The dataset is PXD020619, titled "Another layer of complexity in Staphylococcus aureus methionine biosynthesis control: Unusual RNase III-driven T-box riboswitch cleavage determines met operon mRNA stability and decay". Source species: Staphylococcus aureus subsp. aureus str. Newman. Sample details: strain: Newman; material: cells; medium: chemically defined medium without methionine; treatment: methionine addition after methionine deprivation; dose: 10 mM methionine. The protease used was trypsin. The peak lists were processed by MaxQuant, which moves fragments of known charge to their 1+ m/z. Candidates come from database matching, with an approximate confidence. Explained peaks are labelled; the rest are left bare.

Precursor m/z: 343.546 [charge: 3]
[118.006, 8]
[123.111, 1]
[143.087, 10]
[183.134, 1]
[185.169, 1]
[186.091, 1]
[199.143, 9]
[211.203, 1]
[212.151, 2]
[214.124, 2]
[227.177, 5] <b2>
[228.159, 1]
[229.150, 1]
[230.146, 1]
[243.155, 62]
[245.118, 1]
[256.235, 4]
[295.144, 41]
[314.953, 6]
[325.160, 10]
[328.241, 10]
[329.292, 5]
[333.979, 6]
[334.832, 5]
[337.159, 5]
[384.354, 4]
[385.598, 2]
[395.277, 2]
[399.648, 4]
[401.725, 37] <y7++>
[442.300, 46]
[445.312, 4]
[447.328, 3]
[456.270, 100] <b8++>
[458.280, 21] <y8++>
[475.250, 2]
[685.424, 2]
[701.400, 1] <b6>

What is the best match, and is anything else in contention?
LITVHHPIV
Reliability: 98%
Alternatives: nothing close

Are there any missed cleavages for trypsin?
No site was missed.

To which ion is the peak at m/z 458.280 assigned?
At m/z 458.280 the ion is y8++, which denotes the last 8 residues (ITVHHPIV), charge 2+.

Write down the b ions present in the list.
b2, b6 and b8.

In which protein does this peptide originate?
Urease subunit gamma (ureA, A6QJC8), residues 92 to 100.